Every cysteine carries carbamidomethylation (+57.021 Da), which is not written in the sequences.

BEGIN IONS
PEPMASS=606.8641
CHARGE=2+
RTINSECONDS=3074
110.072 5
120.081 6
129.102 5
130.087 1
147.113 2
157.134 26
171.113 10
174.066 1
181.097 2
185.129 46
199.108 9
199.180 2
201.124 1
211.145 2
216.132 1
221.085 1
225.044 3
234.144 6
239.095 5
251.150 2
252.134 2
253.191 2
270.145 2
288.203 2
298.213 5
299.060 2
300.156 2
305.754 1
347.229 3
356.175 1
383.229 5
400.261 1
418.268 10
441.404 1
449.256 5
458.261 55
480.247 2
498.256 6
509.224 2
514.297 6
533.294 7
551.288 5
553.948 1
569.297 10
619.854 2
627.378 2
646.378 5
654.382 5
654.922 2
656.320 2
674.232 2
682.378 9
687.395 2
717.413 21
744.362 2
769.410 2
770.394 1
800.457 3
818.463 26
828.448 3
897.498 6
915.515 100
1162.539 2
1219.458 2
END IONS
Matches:
- ALLPTALDALSK 50%
- ALIPTALDALSK 50%
Fragment ions (top candidate):
129.102: y1-H2O
130.087: y1-NH3
147.113: y1
157.134: a2
171.113: internal-PT-CO
181.097: internal-PT-H2O
185.129: b2
199.108: internal-PT
201.124: internal-LS
211.145: internal-LP
216.132: y2-H2O
234.144: y2
252.134: internal-PTA-H2O
270.145: internal-PTA
298.213: b3
300.156: internal-ALD
347.229: y3
383.229: internal-LPTA
418.268: y4
449.256: y9-H2O^2
458.261: y9^2
498.256: internal-PTALD
533.294: y5
569.297: internal-PTALDA
646.378: y6
717.413: y7
800.457: y8-H2O
818.463: y8
897.498: y9-H2O
915.515: y9

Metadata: The sample originates from Homo sapiens. Fragmentation method: HCD.